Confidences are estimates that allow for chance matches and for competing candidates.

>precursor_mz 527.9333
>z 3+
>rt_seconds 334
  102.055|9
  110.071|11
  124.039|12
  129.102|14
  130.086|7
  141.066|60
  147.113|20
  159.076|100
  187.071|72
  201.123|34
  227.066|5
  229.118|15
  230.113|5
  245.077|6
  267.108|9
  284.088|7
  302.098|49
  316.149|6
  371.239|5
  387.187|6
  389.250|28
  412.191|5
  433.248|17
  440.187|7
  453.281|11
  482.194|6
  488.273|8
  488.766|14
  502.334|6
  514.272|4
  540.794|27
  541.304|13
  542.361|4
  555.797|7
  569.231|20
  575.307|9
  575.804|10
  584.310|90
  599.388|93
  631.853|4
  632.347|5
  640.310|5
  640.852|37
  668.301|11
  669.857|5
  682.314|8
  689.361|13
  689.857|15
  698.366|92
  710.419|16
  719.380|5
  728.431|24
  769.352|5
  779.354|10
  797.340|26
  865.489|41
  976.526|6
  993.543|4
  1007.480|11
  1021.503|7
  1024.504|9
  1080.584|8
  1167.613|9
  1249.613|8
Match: GEDLSSQHEPLK(gg)K
Estimated confidence: 99%
Other possibilities: none
Modified residues: a diglycine remnant of ubiquitin on K12; Molecular formula: C66H108N20O25; Calculated monoisotopic mass: 1580.7794 Da; Share of listed intensity explained: 79%; Cleavages seen: 11 of 12; Protein: Solute carrier organic anion transporter family member 2B1 (Slco2b1, Q8BXB6); Residues the ladder does not order: G1-E2
Peaks accounted for:
m/z 102.06: Imm-E
m/z 110.07: Imm-H
m/z 129.10: y1-H2O
m/z 130.09: y1-NH3
m/z 147.11: y1
m/z 159.08: a2
m/z 187.07: b2
m/z 201.12: int. LS
m/z 227.07: int. ED-H2O
m/z 229.12: int. DL
m/z 245.08: int. ED
m/z 267.11: int. HE
m/z 284.09: b3-H2O
m/z 302.10: b3
m/z 316.15: int. DLS
m/z 371.24: y2-H2O
m/z 389.25: y2
m/z 433.25: y6^2
m/z 440.19: int. SSQH
m/z 453.28: int. PLK(gg)
m/z 488.27: y7-H2O^2
m/z 488.77: y7-NH3^2
m/z 502.33: y3
m/z 540.79: y8^2
m/z 575.31: y9-H2O^2
m/z 575.80: y9-H2O^2 13C
m/z 584.31: y9^2
m/z 599.39: y4
m/z 640.85: y10^2
m/z 689.36: y11-H2O^2
m/z 689.86: y11-NH3^2
m/z 698.37: y11^2
m/z 710.42: y5-H2O
m/z 728.43: y5
m/z 865.49: y6
m/z 976.53: y7-NH3
m/z 993.54: y7
m/z 1080.58: y8
m/z 1167.61: y9

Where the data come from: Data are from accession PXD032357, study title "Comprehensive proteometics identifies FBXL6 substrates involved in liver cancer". The specimen is from Mus musculus. Conditions of this sample: material: liver tissue; health: normal tissue. The sample was digested using trypsin. The measurements used Orbitrap Fusion as the mass spectrometer and HCD for fragmentation.